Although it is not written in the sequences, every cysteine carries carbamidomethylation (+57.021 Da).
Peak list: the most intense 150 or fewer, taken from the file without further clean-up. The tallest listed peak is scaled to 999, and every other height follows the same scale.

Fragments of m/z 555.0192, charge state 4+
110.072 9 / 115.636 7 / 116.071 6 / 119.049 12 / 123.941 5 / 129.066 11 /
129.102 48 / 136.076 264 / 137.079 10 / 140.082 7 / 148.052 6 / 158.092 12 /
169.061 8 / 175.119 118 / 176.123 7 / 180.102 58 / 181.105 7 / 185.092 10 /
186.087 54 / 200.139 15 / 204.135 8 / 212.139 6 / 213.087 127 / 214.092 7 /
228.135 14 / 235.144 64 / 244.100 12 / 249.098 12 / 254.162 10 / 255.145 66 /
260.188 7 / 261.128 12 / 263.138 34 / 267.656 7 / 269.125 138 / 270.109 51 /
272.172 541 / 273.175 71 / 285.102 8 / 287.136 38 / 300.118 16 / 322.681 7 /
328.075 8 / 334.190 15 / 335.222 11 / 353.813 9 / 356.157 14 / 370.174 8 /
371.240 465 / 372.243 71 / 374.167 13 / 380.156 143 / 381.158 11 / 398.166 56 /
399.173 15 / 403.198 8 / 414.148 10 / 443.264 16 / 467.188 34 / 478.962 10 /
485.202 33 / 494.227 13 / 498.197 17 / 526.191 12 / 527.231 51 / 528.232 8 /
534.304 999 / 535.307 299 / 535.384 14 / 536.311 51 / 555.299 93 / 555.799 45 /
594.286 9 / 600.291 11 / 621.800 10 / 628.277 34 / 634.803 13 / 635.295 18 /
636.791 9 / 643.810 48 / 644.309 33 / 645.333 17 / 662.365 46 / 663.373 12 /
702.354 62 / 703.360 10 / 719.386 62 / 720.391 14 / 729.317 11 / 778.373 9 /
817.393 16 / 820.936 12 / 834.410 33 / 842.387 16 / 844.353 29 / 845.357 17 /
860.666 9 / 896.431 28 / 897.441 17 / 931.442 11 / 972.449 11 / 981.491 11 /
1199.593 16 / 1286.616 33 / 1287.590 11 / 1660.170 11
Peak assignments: 175.119 -> y1, 272.172 -> y2, 371.240 -> y3, 534.304 -> y4, 267.656 -> y4++, 662.365 -> y5, 719.386 -> y6, 834.410 -> y7, 261.128 -> b2, 527.231 -> b4, 628.277 -> b5, 844.353 -> b7, 972.449 -> b8, 600.291 -> b10++, 1286.616 -> b11, 643.810 -> b11++, 842.387 -> b15++, 158.092 -> y1-NH3, 254.162 -> y2-H2O, 255.145 -> y2-NH3, 645.333 -> y5-NH3, 702.354 -> y6-NH3, 817.393 -> y7-NH3, 334.190 -> b3-CH4SO, 356.157 -> b6-H2O++, 634.803 -> b11-H2O++, 635.295 -> b11-NH3++, 185.092 -> int. SP, 186.087 -> int. GQ, 200.139 -> int. NL-CO, 213.087 -> int. PD, 228.135 -> int. NL, 235.144 -> int. YV-CO, 263.138 -> int. YV, 270.109 -> int. PDG, 285.102 -> int. M(ox)H, 300.118 -> int. SPD, 398.166 -> int. PDGQ, 414.148 -> int. M(ox)HE, 443.264 -> int. KNLS, 110.072 -> H immonium, 136.076 -> Y immonium, 137.079 -> Y immonium iso1, 176.123 -> y1 iso1, 214.092 -> int. PD iso1, 273.175 -> y2 iso1, 372.243 -> y3 iso1, 528.232 -> b4 iso1, 535.307 -> y4 iso1, 536.311 -> y4 iso2, 644.309 -> b11++ iso1, 663.373 -> y5 iso1, 703.360 -> y6-NH3 iso1, 720.391 -> y6 iso1, 845.357 -> b7 iso1
Putative peptide: LM(ox)HETTDKNLSPDGQYVPR (99%)
Chemical formula: C94H149N27O33S
Explained intensity: 79%
Species: Homo sapiens
Neutral mass: 2216.048 Da
Residues whose order the peaks leave open: L1-M2, H3-E4, T6-D7, N9-L10

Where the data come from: Species sampled: Homo sapiens. The data were collected using HCD fragmentation.